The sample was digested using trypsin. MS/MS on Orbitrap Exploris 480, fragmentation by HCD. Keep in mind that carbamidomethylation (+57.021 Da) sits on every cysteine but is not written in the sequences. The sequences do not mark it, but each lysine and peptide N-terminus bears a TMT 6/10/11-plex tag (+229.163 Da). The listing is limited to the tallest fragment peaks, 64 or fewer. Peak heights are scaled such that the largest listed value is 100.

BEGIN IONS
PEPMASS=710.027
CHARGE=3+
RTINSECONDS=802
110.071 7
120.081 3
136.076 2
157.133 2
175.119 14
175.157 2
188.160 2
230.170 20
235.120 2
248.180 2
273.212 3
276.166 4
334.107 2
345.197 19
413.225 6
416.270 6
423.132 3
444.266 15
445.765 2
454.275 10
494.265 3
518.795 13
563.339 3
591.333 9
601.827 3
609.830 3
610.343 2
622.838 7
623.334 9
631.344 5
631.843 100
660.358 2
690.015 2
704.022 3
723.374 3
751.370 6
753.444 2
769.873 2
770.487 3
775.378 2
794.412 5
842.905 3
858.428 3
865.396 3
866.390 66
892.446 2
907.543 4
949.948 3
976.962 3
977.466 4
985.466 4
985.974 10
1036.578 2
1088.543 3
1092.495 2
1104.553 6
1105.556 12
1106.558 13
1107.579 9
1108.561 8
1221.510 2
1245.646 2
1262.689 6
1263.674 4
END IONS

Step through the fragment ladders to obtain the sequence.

The precursor, m/z 710.027 with charge state 3+, has neutral mass 2127.059 Da.

Here is the y series, read from the C-terminus and starting from water plus a proton (19.018):
y1 175.119: +156.101 = R
y2 276.166: +101.047 = T
y3 413.225: +137.059 = H
y4 770.487: +357.262 = K(+229.16)
y5 907.543: +137.056 = H
y6 1036.578: +129.035 = E
y8 1262.689: +226.111 = a gap that fits E + P (order open)
Intact peptide (MH+) less the final y ion: 865.38 = an unresolved gap

Here is the b series, read from the N-terminus and starting from a proton (1.007):
b1 345.197: +344.190 = D with the terminal +229.16
b2 444.266: +99.069 = V
b3 591.333: +147.067 = F
b4 751.370: +160.037 = C(+57.02)
b5 866.390: +115.020 = D
b7 1092.495: +226.105 = a gap that fits E + P (order open)

These steps get as far as DVFCD[226.105 Da]EHKHTR, leaving the gaps open.

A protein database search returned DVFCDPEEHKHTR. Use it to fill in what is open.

226.105 Da is PE, whose residues add up to 226.095.
Peptide mass: 2127.057 Da (calculated).

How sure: 99%
Labelled peaks:
m/z 175.12: y1+
m/z 276.17: y2+
m/z 413.23: y3+
m/z 770.49: y4+
m/z 907.54: y5+
m/z 454.28: y5++
m/z 1036.58: y6+
m/z 518.80: y6++
m/z 1262.69: y8+
m/z 631.84: y8++
m/z 842.91: y11++
m/z 892.45: y12++
m/z 345.20: b1+
m/z 444.27: b2+
m/z 591.33: b3+
m/z 751.37: b4+
m/z 866.39: b5+
m/z 1092.50: b7+
m/z 858.43: b10++
m/z 445.77: y5-NH3++
m/z 1245.65: y8-NH3+
m/z 622.84: y8-H2O++
m/z 623.33: y8-NH3++
m/z 416.27: a2+
m/z 563.34: a3+
m/z 723.37: a4+
m/z 704.02: p-H2O+++
m/z 423.13: internal-FCD
m/z 110.07: immonium H
m/z 120.08: immonium F
m/z 230.17: intact tag